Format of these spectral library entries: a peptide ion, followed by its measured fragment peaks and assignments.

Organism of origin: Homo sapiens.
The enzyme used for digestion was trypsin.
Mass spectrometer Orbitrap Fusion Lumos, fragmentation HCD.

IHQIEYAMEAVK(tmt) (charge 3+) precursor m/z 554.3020
110.071 79 immonium H
120.080 23
136.075 179 immonium Y
143.117 39
155.081 17
155.094 12
159.091 28
166.061 23
173.092 17
173.128 18
175.090 32 int(AM-CO)
175.119 35
178.317 35
178.337 45
188.074 14
197.128 23
201.123 15
203.085 13 int(AM)
207.112 14
214.154 14 int(QI-CO)
223.155 18 a2
230.170 177 tag ion
233.095 44 int(ME-CO)
234.124 25
238.175 24 y2++
242.149 15 int(QI)
243.079 14 int(ME-H2O)
244.064 19
248.180 15
249.097 13
251.150 146 b2
255.145 56
261.090 125 int(ME)
265.117 13
266.124 60 int(HQ)
272.171 17
294.119 17
311.171 14 b5++
313.244 16
330.270 13
331.255 19
332.127 36 int(AME)
359.252 16 y1-NH3
361.197 21 b3-H2O
362.182 16 b3-NH3
371.192 37 int(QIE)
375.274 34
376.276 999 y1
379.209 266 b3
386.259 15
392.704 19 b6++
407.203 22
414.222 16
428.222 22 b7++
464.296 20 a4
474.342 17
475.344 638 y2
477.241 14
492.292 77 b4
508.251 51 int(HQIE)
518.233 12
534.257 22 int(QIEY)
536.246 17
545.372 14
546.381 573 y3
593.340 23 a5
604.308 14 b5-NH3
605.293 23
621.336 210 b5
647.353 19
657.412 97 y4-H2O
671.313 46
675.423 311 y4
692.370 39
726.390 17
742.351 105
743.375 27
744.405 21
751.952 17
752.957 23
753.436 19
753.951 14
756.407 35 a6
766.386 19 b6-H2O
767.377 14 b6-NH3
784.398 223 b6
806.464 74 y5
810.413 19
823.418 16
827.439 51 a7
837.423 26 b7-H2O
838.413 22 b7-NH3
855.435 408 b7
873.390 26
877.492 18 y6
893.455 12
951.498 13
952.488 14
986.472 87 b8
1115.515 40 b9
Confidence: confident, 99%